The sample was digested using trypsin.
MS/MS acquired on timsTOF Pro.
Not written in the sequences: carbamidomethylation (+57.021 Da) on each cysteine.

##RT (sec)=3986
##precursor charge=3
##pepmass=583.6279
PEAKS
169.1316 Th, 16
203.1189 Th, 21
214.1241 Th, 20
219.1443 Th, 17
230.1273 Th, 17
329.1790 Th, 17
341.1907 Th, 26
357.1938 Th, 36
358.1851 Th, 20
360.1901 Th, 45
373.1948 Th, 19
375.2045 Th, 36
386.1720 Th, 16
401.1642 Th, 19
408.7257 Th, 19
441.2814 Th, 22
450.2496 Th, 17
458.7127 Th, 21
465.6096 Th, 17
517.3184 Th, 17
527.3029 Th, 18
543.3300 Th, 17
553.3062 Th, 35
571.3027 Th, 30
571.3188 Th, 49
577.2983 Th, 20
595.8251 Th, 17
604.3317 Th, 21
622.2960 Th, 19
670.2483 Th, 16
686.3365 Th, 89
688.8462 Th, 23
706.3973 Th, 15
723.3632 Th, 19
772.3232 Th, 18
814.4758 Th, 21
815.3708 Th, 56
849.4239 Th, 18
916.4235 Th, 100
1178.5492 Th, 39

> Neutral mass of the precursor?
1747.862 Da. Working: subtract the proton mass 1.00728 from the m/z, then multiply by 3.

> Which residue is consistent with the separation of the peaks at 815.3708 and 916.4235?
Observed 101.0527, residue mass 101.0477, matched to threonine (T).

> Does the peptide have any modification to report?
Modified: yes (deamidation on N10).

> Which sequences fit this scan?
  QFVPVYVTEN(+0.98)MVGHK (very strong, 98%)

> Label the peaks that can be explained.
* 341.1907 = y3
* 357.1938 = b3-H2O
* 360.1901 = PVY internal
* 375.2045 = b3
* 458.7127 = y8^2
* 543.3300 = a5
* 553.3062 = b5-H2O
* 571.3027 = y5
* 571.3188 = b5
* 686.3365 = y6
* 815.3708 = y7
* 916.4235 = y8
* 1178.5492 = y10

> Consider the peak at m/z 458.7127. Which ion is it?
The ion y8^2 accounts for m/z 458.7127: the last 8 residues (TENMVGHK), charge 2+.

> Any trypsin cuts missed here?
None were missed.